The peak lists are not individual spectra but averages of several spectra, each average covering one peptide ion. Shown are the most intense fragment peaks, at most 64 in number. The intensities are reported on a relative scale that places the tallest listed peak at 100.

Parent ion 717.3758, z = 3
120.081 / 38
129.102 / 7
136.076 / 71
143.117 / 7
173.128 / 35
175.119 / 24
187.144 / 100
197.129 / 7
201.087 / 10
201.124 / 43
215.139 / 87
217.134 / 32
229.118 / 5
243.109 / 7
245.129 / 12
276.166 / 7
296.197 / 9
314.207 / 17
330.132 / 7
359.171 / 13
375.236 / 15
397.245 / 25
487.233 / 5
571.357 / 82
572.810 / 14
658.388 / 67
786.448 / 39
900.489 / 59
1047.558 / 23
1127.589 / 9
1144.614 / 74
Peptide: TLVTVEAEYPFNQSPVVTR
Confidence: 0.99
Other contenders: nothing close
Mods: none | Theoretical neutral mass: 2149.1055 Da | Bond coverage: 11 of 18 | Protein: Secreted Ly-6/uPAR-related protein 1 (SLURP1, P55000) | Taxon: Homo sapiens
What each peak is: 175.119 (y1) | 276.166 (y2) | 375.236 (y3) | 571.357 (y5) | 658.388 (y6) | 786.448 (y7) | 900.489 (y8) | 1047.558 (y9) | 1144.614 (y10) | 572.810 (y10++) | 215.139 (b2) | 314.207 (b3) | 1127.589 (y10-NH3) | 197.129 (b2-H2O) | 296.197 (b3-H2O) | 397.245 (b4-H2O) | 187.144 (a2) | 173.128 (VT-CO internal) | 201.087 (EA internal) | 201.124 (VT internal) | 217.134 (PF-CO internal) | 229.118 (VE internal) | 243.109 (NQ internal) | 245.129 (PF internal) | 330.132 (EAE internal) | 359.171 (PFN internal) | 487.233 (PFNQ internal) | 120.081 (imm(F)) | 136.076 (imm(Y))

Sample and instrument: Biological source: Homo sapiens. Fragmentation | HCD.